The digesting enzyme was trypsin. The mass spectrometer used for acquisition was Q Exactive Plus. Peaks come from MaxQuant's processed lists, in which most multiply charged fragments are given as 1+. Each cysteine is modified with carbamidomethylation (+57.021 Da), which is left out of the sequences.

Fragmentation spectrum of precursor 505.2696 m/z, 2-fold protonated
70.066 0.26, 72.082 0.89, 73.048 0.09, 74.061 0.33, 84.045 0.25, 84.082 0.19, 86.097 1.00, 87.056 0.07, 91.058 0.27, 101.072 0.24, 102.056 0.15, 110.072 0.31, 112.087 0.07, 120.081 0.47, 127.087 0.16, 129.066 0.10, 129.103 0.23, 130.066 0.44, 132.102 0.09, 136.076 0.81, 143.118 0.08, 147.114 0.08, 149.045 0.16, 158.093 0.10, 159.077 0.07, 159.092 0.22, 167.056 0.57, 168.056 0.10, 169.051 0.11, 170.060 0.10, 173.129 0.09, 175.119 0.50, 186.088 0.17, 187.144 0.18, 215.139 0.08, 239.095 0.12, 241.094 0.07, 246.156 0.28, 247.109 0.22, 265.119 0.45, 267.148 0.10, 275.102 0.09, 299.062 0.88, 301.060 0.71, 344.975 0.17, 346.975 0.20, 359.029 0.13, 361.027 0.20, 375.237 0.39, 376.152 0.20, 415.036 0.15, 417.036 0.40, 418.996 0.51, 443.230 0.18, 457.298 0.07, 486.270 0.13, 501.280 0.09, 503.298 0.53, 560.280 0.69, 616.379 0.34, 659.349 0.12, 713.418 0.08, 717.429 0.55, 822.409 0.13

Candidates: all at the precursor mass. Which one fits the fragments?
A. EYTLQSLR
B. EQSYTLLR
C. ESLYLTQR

A, i.e. EYTLQSLR. Totals of matched b and y ions: 5 for A, 1 for B and 1 for C.

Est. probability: 99%
Peak assignments:
mz,ion
86.097,imm. L/I
136.076,imm. Y
717.429,y6
503.298,y4
175.119,y1
265.119,a2
375.237,y3
616.379,y5
74.061,imm. T
84.045,imm. E-H2O
101.072,imm. Q
376.152,b3-H2O
102.056,a1
486.270,y4-NH3
158.093,y1-NH3
275.102,b2-H2O
112.087,imm. R-NH3